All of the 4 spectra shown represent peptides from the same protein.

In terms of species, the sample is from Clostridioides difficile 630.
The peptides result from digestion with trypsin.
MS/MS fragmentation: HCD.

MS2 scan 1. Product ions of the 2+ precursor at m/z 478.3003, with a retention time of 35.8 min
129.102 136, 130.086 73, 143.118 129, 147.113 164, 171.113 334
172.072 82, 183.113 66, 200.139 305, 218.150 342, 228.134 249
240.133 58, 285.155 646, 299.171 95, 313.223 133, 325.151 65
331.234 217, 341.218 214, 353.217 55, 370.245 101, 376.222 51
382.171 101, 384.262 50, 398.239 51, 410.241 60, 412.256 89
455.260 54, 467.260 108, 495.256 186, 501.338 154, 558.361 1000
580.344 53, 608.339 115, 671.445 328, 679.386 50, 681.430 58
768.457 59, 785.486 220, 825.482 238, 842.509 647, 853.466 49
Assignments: 147.113 is y1 +K, 218.150 is y2 +A, 331.234 is y3 +I, 501.338 is y5 +GL, 558.361 is y6 +G, 671.445 is y7 +L, 785.486 is y8 +N, 842.509 is y9 +G, 171.113 is b2 +LG, 285.155 is b3 +N, 398.239 is b4 +L, 455.260 is b5 +G, 129.102 is y1-H2O, 130.086 is y1-NH3, 200.139 is y2-H2O, 313.223 is y3-H2O, 768.457 is y8-NH3, 825.482 is y9-NH3, 495.256 is b6-NH3, 608.339 is b7-NH3, 143.118 is a2, 370.245 is a4, 172.072 is int(GN), 228.134 is int(NL), 341.218 is int(LGGL)
Peptide: LGNLGGLIAK
Reliability: 99%

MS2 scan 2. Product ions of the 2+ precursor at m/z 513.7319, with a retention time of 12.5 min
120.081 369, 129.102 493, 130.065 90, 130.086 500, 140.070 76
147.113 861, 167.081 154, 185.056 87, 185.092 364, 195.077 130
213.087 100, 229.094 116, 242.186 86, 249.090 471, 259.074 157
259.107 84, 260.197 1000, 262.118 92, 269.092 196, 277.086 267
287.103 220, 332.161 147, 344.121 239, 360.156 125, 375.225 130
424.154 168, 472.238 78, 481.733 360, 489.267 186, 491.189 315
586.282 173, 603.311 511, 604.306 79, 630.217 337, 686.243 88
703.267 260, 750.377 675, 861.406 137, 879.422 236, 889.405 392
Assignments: 147.113 is y1 +K, 260.197 is y2 +I, 375.225 is y3 +D, 489.267 is y4 +N, 603.311 is y5 +N, 750.377 is y6 +F, 879.422 is y7 +E, 277.086 is b2 +M[+15.9949]E, 424.154 is b3 +F, 129.102 is y1-H2O, 130.086 is y1-NH3, 242.186 is y2-H2O, 472.238 is y4-NH3, 586.282 is y5-NH3, 861.406 is y7-H2O, 213.087 is b2-CH4SO, 259.074 is b2-H2O, 360.156 is b3-CH4SO, 703.267 is b6-CH4SO, 249.090 is a2, 481.733 is prec-CH4SO++, 229.094 is int(NN), 262.118 is int(FN), 344.121 is int(NND), 491.189 is int(FNND), 120.081 is Imm-F
Peptide: M[+15.9949]EFNNDIK
Reliability: 99%

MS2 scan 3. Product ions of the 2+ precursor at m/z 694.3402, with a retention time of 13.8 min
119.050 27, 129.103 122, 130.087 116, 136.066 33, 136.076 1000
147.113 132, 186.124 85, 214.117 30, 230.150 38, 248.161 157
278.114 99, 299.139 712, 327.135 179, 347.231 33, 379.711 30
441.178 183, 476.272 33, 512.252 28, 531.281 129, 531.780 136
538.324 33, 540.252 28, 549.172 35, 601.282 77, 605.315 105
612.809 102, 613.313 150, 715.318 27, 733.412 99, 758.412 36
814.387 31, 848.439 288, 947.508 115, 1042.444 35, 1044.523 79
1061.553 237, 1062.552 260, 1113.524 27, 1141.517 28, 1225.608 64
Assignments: 147.113 is y1 +K, 248.161 is y2 +T, 347.231 is y3 +V, 476.272 is y4 +E, 605.315 is y5 +E, 733.412 is y6 +K, 848.439 is y7 +D, 947.508 is y8 +V, 1061.553 is y9 +N, 531.281 is y9++, 612.809 is y10++ +Y, 327.135 is b2 +YY, 441.178 is b3 +N, 540.252 is b4 +V, 129.103 is y1-H2O, 130.087 is y1-NH3, 230.150 is y2-H2O, 1044.523 is y9-NH3, 299.139 is a2, 512.252 is a4, 186.124 is int(NV-CO), 214.117 is int(NV), 278.114 is int(YN), 136.076 is Imm-Y, 531.780 is y9++ isotope, 613.313 is y10++ isotope, 1062.552 is y9 isotope
Peptide: YYNVDKEEVTK
Reliability: 99%

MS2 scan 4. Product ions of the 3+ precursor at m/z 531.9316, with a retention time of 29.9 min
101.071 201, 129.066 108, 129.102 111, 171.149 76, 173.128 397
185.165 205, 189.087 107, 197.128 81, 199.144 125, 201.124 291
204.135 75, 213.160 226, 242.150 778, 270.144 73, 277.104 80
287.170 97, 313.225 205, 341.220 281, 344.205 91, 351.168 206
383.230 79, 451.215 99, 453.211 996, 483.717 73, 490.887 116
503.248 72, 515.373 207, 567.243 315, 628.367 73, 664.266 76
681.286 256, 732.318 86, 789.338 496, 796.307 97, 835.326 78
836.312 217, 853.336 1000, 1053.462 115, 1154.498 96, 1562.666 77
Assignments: 204.135 is y2 +GK, 351.168 is y3 +M[+15.9949], 567.243 is y5 +SE, 681.286 is y6 +N, 796.307 is y7 +D, 853.336 is y8 +G, 483.717 is y9++ +I, 1053.462 is y10 +S, 1154.498 is y11 +T, 129.066 is b2 +GA, 242.150 is b3 +L, 341.220 is b4 +V, 628.367 is b7 +VTS, 129.102 is y1-H2O, 287.170 is y3-CH4SO, 503.248 is y5-CH4SO, 664.266 is y6-NH3, 732.318 is y7-CH4SO, 789.338 is y8-CH4SO, 835.326 is y8-H2O, 836.312 is y8-NH3, 101.071 is a2, 313.225 is a4, 171.149 is int(VV-CO), 173.128 is int(VT-CO), 185.165 is int(LV-CO), 189.087 is int(TS), 199.144 is int(VV), 201.124 is int(VT), 213.160 is int(LV)
Peptide: GALVVTSIGDNSEM[+15.9949]GK
Reliability: 99%

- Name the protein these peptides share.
  P-type Ca(2+) transporter (CD630_16370, Q186J2).

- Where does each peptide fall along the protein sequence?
  MEFNNDIK (1-8), YYNVDKEEVTK (9-19), GALVVTSIGDNSEMGK (223-238), LGNLGGLIAK (256-265).

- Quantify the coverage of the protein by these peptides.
  Sequence coverage is 5% (45 of 919 residues).